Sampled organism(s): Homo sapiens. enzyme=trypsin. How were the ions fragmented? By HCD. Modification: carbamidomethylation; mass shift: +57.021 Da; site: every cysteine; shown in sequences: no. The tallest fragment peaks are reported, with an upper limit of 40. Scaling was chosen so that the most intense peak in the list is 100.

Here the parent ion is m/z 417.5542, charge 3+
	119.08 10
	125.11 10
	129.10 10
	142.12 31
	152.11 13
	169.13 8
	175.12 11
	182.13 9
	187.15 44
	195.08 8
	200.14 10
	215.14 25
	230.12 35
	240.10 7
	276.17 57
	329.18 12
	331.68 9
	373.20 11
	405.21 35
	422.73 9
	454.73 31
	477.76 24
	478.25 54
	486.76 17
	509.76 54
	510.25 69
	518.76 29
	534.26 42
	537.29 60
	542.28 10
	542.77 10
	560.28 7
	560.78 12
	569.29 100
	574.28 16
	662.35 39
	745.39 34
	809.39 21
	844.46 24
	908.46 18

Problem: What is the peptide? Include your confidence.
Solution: {"LTQVM[Oxidation]KEETR": "high, 99%"}

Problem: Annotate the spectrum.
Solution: 175.12 y1, 187.15 a2, 215.14 b2, 230.12 internal TQ, 276.17 y2, 329.18 internal TQV, 331.68 y5^2, 422.73 y7-64^2, 454.73 y7^2, 486.76 y8-64^2, 509.76 y8-18^2, 510.25 y8-17^2, 518.76 y8^2, 534.26 y4, 537.29 y9-64^2, 560.28 y9-18^2, 560.78 y9-17^2, 569.29 y9^2, 662.35 y5, 745.39 y6-64, 809.39 y6, 844.46 y7-64, 908.46 y7

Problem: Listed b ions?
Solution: b2.

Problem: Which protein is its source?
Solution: RAD50-interacting protein 1 (RINT1, Q6NUQ1), residues 520 to 529.